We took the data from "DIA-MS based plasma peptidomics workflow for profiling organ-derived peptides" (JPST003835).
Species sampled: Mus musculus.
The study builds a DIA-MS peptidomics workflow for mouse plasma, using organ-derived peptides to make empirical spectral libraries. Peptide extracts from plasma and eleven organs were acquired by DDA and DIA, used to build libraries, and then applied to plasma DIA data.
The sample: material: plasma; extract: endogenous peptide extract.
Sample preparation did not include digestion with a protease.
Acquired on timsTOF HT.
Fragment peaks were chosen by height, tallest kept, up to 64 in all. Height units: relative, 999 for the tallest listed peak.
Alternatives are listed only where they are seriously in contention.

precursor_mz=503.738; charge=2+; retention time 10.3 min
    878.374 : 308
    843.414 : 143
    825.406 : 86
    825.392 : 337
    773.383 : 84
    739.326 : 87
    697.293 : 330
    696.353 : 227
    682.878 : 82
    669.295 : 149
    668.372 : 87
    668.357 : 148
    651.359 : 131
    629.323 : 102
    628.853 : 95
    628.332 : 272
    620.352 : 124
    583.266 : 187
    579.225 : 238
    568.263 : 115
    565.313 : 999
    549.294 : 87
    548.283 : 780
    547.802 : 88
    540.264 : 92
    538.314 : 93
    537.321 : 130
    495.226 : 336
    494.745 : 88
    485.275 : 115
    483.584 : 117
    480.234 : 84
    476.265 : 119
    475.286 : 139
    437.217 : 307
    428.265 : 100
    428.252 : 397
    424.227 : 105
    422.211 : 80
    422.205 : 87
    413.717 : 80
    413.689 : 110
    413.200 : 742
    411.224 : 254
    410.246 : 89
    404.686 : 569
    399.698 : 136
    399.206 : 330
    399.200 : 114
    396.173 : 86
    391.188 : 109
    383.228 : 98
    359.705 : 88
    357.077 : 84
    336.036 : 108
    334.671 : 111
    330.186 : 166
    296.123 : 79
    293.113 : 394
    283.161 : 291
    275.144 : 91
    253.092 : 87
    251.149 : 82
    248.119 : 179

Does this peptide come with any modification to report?
No, none to report.

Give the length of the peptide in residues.
Peptide length = 8 residues.

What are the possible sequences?
KGIEHMEY [0.98]

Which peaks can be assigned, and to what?
283.16 (b5++); 293.11 (y2-H2O); 404.69 (b7-NH3++); 410.25 (b4-H2O); 411.22 (b4-NH3); 413.20 (b7++); 428.25 (b4); 437.22 (internal GIEH); 495.23 (parent-NH3++); 548.28 (b5-NH3); 565.31 (b5); 579.23 (y4); 668.36 (a6); 696.35 (b6); 825.39 (b7); 878.37 (y7)

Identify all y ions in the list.
y4 and y7.

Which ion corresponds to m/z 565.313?
m/z 565.313: b5, the first 5 residues (KGIEH), charge 1+.

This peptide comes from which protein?
Cytochrome P450, family 2, subfamily c, polypeptide 67 (Cyp2c67, Q569X9), residues 275 to 282; number of other genes with the same peptide: 1.